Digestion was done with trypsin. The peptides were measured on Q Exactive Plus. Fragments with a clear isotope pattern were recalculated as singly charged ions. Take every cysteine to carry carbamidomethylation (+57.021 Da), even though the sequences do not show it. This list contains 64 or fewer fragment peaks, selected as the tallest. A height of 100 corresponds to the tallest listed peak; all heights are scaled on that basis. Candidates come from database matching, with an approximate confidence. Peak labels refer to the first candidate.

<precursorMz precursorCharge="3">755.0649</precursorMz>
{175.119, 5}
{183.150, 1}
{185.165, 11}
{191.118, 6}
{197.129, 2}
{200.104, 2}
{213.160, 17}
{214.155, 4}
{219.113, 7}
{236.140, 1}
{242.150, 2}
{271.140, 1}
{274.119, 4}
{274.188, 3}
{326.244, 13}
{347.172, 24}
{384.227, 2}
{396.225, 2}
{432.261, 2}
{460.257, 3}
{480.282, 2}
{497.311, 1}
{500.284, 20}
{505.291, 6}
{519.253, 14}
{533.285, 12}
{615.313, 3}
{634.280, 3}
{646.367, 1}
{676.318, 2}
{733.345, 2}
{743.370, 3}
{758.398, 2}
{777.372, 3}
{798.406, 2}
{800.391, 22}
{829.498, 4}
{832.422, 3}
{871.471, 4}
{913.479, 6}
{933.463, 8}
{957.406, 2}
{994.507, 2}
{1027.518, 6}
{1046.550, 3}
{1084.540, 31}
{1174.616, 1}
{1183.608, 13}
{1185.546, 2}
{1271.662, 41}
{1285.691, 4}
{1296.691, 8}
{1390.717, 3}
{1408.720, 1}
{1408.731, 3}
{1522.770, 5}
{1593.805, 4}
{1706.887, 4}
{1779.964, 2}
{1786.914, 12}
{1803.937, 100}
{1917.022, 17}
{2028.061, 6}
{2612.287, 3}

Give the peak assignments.
y1 +R at 175.119, y5 at 519.253, y6 +D at 634.280, y7 +V at 733.345, y8 +V at 832.422, y9 +T at 933.463, y10 +I at 1046.550, y11 +Q at 1174.616, y12 +P at 1271.662, y13 +H at 1408.720, y14 +N at 1522.770, y15 +A at 1593.805, y16 +L at 1706.887, y17 +P at 1803.937, y18 +L at 1917.022, b2 +FA at 219.113, b3 +Q at 347.172, b4 +L at 460.257, y13-H2O at 1390.717, y17-NH3 at 1786.914, y19-NH3 at 2028.061, a2 at 191.118, a4 at 432.261, internal AQ at 200.104, internal QL-CO at 214.155, internal QL at 242.150, internal PLAN at 396.225, internal PLANH at 533.285

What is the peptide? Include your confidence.
FAQLPLANHPQITVVDGGTER (very high)

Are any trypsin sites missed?
The peptide contains none.

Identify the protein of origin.
2-C-methyl-D-erythritol 4-phosphate cytidylyltransferase (ispD, A0A330G985), residues 65 to 85.

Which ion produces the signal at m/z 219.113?
At m/z 219.113 the ion is b2, which denotes the first 2 residues (FA), charge 1+.

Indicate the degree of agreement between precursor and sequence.
Calc. m/z 755.0658, error -1.2 ppm.